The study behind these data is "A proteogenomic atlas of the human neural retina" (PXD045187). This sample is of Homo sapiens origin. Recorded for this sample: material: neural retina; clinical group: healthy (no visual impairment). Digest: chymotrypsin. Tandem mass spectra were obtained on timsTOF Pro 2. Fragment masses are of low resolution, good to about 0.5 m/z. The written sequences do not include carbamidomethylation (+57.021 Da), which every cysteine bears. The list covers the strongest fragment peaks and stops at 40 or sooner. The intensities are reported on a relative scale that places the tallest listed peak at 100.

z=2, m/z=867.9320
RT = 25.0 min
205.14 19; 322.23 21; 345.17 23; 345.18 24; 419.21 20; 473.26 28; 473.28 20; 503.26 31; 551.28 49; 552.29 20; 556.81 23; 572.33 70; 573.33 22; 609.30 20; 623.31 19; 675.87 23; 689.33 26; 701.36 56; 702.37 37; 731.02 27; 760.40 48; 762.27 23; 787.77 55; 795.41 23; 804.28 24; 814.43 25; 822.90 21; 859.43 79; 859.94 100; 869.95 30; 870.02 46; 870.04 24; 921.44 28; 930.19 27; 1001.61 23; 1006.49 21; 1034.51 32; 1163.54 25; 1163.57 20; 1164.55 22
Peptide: TNEKVELQELNDRF
Chance of being right: 0.99
Monoisotopic mass: 1733.8584 Da
Matched intensity: 43%
Backbone bonds with an ion: 8 of 13
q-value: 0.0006
Peptide ends: one end was not made by the enzyme
Interpreted peaks: {"322.23": "y(2)", "345.18": "b(3)", "419.21": "y(3)-H2O", "473.26": "b(4)", "551.28": "y(4)", "552.29": "y(4) iso1", "572.33": "b(5)", "573.33": "b(5) iso1", "701.36": "b(6)", "760.40": "y(12)++", "814.43": "b(7)", "859.43": "prec-H2O++", "921.44": "y(7)", "1034.51": "y(8)", "1163.54": "y(9)"}